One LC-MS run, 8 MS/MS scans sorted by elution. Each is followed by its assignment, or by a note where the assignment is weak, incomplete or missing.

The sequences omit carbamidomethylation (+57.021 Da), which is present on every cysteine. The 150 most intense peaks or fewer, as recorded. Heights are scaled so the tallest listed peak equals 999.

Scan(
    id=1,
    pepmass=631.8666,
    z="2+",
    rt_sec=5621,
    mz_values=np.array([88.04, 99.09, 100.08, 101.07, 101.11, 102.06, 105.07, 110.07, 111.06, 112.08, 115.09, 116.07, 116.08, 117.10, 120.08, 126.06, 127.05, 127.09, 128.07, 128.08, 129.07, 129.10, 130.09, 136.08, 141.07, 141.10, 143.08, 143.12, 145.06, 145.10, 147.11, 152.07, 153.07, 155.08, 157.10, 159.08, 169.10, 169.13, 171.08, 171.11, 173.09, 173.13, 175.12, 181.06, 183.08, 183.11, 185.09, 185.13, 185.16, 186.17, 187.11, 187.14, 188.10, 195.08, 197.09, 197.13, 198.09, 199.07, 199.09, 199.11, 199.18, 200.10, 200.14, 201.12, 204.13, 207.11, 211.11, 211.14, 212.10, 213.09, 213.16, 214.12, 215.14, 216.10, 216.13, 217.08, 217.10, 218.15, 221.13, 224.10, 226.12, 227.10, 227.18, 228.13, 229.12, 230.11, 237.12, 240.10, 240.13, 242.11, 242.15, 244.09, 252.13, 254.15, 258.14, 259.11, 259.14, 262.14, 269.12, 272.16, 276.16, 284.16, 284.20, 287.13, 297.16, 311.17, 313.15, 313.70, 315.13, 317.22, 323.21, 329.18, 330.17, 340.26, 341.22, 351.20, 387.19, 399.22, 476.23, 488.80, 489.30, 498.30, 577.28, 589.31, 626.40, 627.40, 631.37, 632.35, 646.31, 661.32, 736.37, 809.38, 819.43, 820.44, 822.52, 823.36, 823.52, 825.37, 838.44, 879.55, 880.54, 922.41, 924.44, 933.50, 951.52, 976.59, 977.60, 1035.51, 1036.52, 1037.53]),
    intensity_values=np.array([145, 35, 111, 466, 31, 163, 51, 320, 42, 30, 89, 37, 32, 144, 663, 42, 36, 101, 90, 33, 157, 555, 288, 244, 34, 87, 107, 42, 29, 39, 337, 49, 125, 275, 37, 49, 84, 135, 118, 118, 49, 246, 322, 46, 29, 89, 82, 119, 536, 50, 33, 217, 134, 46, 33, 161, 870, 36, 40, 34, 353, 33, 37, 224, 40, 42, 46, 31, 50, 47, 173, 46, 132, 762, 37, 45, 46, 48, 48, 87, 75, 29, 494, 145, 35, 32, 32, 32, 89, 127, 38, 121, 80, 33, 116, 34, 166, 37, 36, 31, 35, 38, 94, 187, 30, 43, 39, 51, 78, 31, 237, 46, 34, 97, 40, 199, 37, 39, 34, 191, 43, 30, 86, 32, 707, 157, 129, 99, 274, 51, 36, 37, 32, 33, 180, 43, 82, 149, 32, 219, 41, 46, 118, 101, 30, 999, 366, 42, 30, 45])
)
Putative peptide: GSAAPGPVPAGLIR (0.85)
Mods: none
Intensity explained: 34%
Fragment assignments: 127.05 is b2-H2O, 145.06 is b2, 175.12 is y1, 188.10 is a3, 198.09 is b3-H2O, 199.09 is b3-H2O+i, 212.10 is int. SAA-H2O, 216.10 is b3, 217.10 is b3+i, 226.12 is int. APG, 230.11 is int. SAA, 240.13 is int. AAP, 242.15 is int. AGL, 252.13 is int. PGP, 254.15 is int. GPV, 259.14 is a4, 269.12 is b4-H2O, 284.20 is int. GLI, 287.13 is b4, 297.16 is int. AAPG, 351.20 is int. PGPV, 488.80 is y10^2, 489.30 is y10^2+i, 626.40 is y6, 627.40 is y6+i, 822.52 is y8, 823.52 is y8+i, 879.55 is y9, 976.59 is y10, 977.60 is y10+i

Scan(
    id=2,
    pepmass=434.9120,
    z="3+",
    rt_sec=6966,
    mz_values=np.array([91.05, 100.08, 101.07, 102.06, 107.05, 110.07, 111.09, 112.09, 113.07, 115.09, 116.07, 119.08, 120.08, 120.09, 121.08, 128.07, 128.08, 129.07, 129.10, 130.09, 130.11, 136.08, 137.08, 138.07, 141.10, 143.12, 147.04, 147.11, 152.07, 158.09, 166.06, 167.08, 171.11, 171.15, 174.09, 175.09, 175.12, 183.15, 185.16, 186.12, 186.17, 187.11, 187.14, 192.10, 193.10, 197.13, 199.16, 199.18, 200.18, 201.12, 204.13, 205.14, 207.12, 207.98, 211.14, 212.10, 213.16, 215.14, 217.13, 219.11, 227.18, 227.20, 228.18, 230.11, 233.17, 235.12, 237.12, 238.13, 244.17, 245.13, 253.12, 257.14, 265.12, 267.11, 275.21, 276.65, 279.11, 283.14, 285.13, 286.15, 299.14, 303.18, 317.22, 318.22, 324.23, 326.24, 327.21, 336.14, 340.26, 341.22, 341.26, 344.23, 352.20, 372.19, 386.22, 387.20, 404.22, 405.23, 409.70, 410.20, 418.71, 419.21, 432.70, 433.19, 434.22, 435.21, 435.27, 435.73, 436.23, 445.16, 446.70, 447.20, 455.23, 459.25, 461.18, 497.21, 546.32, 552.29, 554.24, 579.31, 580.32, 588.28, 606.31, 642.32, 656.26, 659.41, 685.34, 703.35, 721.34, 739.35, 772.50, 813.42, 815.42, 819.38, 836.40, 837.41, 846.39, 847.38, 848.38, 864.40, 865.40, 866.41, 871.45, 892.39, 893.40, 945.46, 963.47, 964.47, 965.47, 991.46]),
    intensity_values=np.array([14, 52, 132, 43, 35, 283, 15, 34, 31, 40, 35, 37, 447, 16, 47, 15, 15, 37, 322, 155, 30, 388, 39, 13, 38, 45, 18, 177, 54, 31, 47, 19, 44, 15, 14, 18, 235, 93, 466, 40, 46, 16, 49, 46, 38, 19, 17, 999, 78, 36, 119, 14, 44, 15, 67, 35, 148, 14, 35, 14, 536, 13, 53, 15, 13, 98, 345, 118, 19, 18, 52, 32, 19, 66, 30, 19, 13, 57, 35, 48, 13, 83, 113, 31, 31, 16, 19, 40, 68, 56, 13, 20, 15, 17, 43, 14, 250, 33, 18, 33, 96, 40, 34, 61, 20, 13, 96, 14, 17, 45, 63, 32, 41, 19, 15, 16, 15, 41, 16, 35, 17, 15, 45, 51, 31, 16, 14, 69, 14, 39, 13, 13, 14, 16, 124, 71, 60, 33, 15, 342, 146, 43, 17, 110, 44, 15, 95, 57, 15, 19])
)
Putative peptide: IILVTDSNKDGK (0.50)
Fragment assignments: 129.10 is y1-H2O, 130.09 is y1-NH3, 130.11 is y1-H2O+i, 147.11 is y1, 186.12 is y2-H2O, 187.11 is y2-NH3, 199.18 is a2, 200.18 is a2+i, 204.13 is y2, 205.14 is y2+i, 227.18 is b2, 228.18 is b2+i, 326.24 is int. ILV, 340.26 is b3, 341.26 is b3+i, 432.70 is y8^2, 846.39 is y8-H2O, 847.38 is y8-NH3, 848.38 is y8-NH3+i, 864.40 is y8, 865.40 is y8+i, 866.41 is y8+2i, 945.46 is y9-H2O, 963.47 is y9, 964.47 is y9+i

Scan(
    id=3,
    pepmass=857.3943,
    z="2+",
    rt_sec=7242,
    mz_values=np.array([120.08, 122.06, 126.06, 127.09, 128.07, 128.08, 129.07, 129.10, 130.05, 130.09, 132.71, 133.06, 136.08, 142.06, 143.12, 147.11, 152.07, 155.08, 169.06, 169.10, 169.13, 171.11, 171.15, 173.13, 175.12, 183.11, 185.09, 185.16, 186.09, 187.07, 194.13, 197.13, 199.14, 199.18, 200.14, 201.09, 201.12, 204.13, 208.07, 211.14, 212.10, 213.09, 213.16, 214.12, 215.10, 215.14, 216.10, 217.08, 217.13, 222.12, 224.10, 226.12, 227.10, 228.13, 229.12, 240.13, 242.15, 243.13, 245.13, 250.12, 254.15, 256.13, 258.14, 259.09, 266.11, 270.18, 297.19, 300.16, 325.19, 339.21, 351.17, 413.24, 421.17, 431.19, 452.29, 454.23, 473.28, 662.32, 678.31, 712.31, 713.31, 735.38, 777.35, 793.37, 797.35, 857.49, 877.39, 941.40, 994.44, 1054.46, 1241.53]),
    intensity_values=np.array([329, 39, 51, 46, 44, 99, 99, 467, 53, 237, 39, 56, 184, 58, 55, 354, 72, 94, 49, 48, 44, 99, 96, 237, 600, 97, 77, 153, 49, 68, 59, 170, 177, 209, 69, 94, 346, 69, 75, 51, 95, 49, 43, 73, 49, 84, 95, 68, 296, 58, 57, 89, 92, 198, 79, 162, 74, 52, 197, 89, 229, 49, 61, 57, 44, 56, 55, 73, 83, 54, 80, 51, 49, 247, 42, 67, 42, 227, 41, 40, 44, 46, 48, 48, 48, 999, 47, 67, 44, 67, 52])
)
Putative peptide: no confident match

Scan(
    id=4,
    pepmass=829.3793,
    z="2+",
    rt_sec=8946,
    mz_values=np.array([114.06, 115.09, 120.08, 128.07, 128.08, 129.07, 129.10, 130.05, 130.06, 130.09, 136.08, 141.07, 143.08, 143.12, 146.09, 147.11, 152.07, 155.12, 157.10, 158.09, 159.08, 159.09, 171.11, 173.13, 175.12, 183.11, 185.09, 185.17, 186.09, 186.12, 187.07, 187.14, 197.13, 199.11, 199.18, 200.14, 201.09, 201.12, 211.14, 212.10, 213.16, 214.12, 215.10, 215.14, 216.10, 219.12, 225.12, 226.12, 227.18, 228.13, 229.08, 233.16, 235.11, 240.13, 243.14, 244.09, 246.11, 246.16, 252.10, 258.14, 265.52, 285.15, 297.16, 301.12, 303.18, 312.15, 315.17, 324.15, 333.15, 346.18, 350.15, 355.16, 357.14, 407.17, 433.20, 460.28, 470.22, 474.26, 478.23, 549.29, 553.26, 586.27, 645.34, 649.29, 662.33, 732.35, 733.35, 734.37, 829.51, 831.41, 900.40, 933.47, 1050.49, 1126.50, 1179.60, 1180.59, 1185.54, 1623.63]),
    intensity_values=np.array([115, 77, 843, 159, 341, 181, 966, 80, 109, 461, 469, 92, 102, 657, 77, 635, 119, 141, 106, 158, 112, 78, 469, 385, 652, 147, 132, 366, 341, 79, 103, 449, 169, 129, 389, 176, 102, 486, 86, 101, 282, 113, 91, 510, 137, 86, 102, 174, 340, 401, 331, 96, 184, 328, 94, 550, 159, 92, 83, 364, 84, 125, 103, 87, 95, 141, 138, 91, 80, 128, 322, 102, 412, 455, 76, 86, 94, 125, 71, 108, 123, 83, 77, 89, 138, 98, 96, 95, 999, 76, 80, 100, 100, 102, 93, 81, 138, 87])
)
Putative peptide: no reliable match

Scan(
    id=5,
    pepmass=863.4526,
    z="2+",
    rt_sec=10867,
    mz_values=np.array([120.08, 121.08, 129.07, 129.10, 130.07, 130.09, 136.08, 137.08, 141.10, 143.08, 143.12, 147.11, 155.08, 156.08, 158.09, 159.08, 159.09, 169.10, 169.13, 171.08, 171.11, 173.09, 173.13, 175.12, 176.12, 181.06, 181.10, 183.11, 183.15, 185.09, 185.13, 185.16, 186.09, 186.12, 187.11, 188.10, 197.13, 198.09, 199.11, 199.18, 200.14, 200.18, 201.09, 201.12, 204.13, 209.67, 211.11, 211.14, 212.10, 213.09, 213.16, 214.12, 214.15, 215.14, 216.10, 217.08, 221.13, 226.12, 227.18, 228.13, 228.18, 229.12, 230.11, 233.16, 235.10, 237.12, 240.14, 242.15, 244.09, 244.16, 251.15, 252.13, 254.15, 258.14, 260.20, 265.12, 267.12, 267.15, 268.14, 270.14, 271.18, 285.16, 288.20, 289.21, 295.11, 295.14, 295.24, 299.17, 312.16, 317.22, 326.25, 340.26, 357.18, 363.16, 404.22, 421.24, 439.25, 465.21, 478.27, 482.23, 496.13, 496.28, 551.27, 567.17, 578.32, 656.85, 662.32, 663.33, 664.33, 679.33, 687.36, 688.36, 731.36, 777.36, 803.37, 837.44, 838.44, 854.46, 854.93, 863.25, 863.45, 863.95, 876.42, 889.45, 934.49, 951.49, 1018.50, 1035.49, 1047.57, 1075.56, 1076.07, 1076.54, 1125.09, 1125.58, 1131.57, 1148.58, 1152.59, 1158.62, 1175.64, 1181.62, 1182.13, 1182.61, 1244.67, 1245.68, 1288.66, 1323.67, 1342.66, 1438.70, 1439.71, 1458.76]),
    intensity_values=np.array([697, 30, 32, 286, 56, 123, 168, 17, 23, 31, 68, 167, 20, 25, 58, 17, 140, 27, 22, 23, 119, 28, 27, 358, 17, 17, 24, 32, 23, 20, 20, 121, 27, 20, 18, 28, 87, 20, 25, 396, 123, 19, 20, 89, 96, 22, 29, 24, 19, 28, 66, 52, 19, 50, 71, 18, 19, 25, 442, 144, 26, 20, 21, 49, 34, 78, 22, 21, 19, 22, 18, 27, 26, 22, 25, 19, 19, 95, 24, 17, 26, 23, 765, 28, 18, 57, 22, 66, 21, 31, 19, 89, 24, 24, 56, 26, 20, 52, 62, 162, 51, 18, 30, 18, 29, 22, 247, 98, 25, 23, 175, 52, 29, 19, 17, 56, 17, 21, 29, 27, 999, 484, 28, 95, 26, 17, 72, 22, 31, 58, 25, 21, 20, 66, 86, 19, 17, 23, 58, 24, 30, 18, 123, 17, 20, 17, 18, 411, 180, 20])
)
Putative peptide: (pyro)-QRVDLLENQLMDLR (0.75)
Fragment assignments: 158.09 is y1-NH3, 175.12 is y1, 176.12 is y1+i, 268.14 is b2, 271.18 is y2-NH3, 288.20 is y2, 289.21 is y2+i, 357.18 is int. LEN, 465.21 is b4-NH3, 482.23 is b4, 837.44 is b7, 838.44 is b7+i, 854.93 is p-NH3^2, 863.45 is p^2, 863.95 is p^2+i, 889.45 is y7, 951.49 is b8, 1018.50 is y8, 1131.57 is y9, 1244.67 is y10, 1245.68 is y10+i, 1323.67 is b11, 1342.66 is y11-NH3, 1438.70 is b12, 1439.71 is b12+i, 1458.76 is y12

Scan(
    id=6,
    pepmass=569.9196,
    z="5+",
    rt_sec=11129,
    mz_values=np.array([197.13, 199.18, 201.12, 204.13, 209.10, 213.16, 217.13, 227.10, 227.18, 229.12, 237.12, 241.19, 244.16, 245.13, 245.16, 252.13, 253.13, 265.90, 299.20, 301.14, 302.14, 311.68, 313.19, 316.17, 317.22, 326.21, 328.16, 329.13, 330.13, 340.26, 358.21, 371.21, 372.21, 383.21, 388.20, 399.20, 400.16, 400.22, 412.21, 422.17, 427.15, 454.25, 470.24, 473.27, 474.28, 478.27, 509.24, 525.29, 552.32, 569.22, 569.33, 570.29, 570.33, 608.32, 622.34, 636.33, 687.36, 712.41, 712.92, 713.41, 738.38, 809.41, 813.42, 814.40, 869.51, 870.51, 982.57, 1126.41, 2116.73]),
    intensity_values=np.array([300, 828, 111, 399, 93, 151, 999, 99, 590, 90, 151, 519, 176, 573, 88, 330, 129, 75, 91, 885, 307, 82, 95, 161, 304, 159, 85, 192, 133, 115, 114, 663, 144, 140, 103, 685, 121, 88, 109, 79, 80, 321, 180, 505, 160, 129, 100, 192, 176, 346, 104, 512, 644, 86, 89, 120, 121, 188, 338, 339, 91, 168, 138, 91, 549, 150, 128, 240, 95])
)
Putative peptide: no peptide assigned

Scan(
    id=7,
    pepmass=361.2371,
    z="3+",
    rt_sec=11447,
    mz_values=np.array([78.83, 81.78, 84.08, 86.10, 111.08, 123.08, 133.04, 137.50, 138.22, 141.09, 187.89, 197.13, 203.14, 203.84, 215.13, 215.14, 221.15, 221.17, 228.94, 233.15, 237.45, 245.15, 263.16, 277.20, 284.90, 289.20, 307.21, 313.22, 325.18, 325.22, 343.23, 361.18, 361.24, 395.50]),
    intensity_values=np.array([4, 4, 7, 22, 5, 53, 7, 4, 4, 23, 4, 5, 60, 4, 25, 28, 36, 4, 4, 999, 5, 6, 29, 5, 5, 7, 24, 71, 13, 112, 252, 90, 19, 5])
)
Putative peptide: unknown

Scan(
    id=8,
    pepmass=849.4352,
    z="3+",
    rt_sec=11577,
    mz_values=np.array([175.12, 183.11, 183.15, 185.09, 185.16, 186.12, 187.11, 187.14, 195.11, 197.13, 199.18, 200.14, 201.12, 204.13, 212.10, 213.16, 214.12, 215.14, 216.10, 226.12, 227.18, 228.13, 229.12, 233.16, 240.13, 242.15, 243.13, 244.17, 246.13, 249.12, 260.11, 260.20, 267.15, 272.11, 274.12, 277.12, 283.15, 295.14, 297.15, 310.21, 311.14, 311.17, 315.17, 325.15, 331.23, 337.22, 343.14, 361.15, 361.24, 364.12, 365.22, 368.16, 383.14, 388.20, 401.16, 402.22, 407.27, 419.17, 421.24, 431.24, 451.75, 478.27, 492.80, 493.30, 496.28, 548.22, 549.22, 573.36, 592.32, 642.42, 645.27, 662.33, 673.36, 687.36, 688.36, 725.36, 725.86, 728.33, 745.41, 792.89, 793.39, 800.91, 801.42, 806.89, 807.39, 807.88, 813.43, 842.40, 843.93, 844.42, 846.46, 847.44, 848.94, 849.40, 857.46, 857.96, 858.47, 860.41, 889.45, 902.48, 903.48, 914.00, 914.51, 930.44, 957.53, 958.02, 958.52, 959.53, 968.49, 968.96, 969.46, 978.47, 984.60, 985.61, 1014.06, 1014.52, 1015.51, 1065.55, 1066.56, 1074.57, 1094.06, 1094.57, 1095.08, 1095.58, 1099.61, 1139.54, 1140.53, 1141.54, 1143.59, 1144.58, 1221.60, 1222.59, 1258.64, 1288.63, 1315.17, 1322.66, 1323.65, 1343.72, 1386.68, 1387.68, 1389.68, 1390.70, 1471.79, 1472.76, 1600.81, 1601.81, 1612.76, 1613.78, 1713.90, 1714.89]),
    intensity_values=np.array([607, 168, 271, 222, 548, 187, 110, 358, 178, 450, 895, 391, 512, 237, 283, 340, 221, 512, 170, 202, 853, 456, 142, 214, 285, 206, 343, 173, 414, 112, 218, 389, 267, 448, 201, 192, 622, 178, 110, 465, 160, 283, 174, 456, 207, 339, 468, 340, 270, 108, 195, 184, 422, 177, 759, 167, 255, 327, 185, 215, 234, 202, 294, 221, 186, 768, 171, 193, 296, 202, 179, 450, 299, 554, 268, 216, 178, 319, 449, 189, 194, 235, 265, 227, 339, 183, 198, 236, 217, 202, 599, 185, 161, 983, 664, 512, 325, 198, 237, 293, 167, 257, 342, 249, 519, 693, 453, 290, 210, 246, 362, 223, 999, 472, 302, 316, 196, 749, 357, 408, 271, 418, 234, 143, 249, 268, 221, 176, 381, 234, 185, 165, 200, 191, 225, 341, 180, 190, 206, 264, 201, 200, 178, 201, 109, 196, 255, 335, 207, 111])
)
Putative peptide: LTLVCDSAPGPITM(ox)DLTGDLEALK (0.90)
Mods: oxidation on M14
Intensity explained: 13%
Fragment assignments: 187.14 is a2, 197.13 is b2-H2O, 215.14 is b2, 260.20 is y2, 310.21 is b3-H2O, 331.23 is y3, 573.36 is y5, 745.41 is y7, 842.40 is b8-H2O, 843.93 is y16^2, 844.42 is y16^2+i, 846.46 is y8, 860.41 is b8, 1074.57 is y10, 1221.60 is y11, 1222.59 is y11+i, 1258.64 is y12-CH4SO, 1322.66 is y12, 1323.65 is y12+i

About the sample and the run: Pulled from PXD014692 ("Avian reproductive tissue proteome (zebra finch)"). Organism(s): Taeniopygia guttata. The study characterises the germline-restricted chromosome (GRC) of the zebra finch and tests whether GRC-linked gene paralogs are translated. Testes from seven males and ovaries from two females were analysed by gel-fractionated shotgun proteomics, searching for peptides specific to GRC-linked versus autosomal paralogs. Experimental condition: run type: fraction series; extract: RIPA buffer protein extract, SDS-PAGE in-gel tryptic digest. Digestion of the proteins employed trypsin. Note that the data were acquired on Q Exactive with HCD fragmentation.